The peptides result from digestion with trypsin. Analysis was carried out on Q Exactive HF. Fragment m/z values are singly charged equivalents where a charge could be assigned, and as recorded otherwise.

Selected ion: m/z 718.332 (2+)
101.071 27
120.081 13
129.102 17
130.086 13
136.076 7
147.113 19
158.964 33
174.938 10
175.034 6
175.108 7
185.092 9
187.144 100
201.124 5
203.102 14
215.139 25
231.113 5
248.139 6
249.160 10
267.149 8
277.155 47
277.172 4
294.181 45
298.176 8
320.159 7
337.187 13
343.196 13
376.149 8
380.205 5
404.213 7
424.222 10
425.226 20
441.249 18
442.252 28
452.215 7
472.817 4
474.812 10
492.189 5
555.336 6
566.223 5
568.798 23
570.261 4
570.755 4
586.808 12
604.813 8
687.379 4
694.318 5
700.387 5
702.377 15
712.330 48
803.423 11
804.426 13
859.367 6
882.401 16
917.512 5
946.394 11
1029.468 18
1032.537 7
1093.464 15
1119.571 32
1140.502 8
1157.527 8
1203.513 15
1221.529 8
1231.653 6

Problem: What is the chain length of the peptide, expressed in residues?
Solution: 11 residues.

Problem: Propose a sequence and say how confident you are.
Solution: TIQFSM[Oxidation]PYDW[Trp->Kynurenin]K
Reliability: 90%

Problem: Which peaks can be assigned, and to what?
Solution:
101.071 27 immonium Q
120.081 13 immonium F
129.102 17 y1-18
130.086 13 y1-17
136.076 7 immonium Y
147.113 19 y1
158.964 33 none
174.938 10 none
175.034 6 none
175.108 7 none
185.092 9 none
187.144 100 a2
201.124 5 none
203.102 14 none
215.139 25 b2
231.113 5 none
248.139 6 none
249.160 10 none
267.149 8 none
277.155 47 none
277.172 4 none
294.181 45 none
298.176 8 none
320.159 7 y2-17
337.187 13 y2
343.196 13 b3
376.149 8 internal PYD
380.205 5 none
404.213 7 none
424.222 10 none
425.226 20 none
441.249 18 none
442.252 28 none
452.215 7 y3
472.817 4 none
474.812 10 none
492.189 5 none
555.336 6 none
566.223 5 internal PYDW[Trp->Kynurenin]
568.798 23 none
570.261 4 none
570.755 4 none
586.808 12 none
604.813 8 none
687.379 4 none
694.318 5 y5-18
700.387 5 none
702.377 15 none
712.330 48 y5
803.423 11 none
804.426 13 none
859.367 6 y6
882.401 16 y7-64
917.512 5 none
946.394 11 y7
1029.468 18 y8-64
1032.537 7 none
1093.464 15 y8
1119.571 32 none
1140.502 8 none
1157.527 8 y9-64
1203.513 15 y9-18
1221.529 8 y9
1231.653 6 none

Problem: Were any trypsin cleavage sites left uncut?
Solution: No.